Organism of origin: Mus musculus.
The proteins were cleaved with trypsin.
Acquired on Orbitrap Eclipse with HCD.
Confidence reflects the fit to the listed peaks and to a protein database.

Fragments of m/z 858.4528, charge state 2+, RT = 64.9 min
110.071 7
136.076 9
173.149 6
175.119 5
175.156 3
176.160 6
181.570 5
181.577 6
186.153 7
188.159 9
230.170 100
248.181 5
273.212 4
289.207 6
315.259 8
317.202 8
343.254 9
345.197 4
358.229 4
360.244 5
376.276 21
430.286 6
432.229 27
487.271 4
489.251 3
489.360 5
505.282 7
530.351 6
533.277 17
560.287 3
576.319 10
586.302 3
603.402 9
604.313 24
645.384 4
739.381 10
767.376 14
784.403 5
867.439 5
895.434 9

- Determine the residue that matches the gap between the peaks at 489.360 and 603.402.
  Between the peaks lies a gap of 114.042, matching asparagine (N), for which the residue mass is 114.043.

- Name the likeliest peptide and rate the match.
  (+229.16)-SDTAYQW(+31.99)NLK(+229.16) (90%)

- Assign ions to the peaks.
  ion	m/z
immonium Y	136.076
cleaved tag	230.170
a1	289.207
b1	317.202
y1	376.276
b2	432.229
y2	489.360
a3	505.282
b3	533.277
a4	576.319
b4-H2O	586.302
y3	603.402
b4	604.313
a5	739.381
b5	767.376
a6	867.439
b6	895.434

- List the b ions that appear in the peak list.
  b1, b2, b3, b4, b5 and b6.